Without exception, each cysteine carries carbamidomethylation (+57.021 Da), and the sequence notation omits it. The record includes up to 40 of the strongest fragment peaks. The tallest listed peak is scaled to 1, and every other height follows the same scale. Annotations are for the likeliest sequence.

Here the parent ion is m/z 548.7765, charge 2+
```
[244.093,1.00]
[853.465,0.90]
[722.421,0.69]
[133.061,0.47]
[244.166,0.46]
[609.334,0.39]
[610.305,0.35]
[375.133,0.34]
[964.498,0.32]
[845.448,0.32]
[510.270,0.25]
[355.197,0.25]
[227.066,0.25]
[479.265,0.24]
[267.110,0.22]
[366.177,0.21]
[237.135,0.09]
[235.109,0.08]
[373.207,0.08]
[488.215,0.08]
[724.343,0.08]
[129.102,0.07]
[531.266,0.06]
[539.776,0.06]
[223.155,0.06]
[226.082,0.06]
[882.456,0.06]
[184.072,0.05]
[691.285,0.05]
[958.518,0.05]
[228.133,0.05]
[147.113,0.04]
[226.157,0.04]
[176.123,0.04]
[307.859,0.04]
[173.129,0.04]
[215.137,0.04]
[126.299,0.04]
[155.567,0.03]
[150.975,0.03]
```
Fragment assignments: 147.113 y1, 244.166 y2, 373.207 y3, 510.270 y4, 609.334 y5, 722.421 y6, 853.465 y7, 244.093 b2, 375.133 b3, 488.215 b4, 724.343 b6, 129.102 y1-H2O, 226.157 y2-H2O, 355.197 y3-H2O, 964.498 y8-NH3, 226.082 b2-H2O, 227.066 b2-NH3, 539.776 parent-H2O^2+, 237.135 internal-VH, 267.110 internal-HE, 366.177 internal-VHE, 479.265 internal-IVHE
Top candidate: DQMIVHEPK (99%)
Molecular formula: C47H77N13O15S
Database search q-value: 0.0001
Order taken from the database: D1-Q2

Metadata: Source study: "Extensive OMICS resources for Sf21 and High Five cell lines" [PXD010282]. Species listed for the study: Spodoptera frugiperda and Trichoplusia ni. Recorded for this sample: strain: High Five; material: cells; extract: tryptic peptides, high pH reversed-phase prefractionated; method: MaxQuant Andromeda peak list, HCD FTMS. Peptides were generated by digestion with trypsin. The peak lists were processed by MaxQuant, which moves fragments of known charge to their 1+ m/z.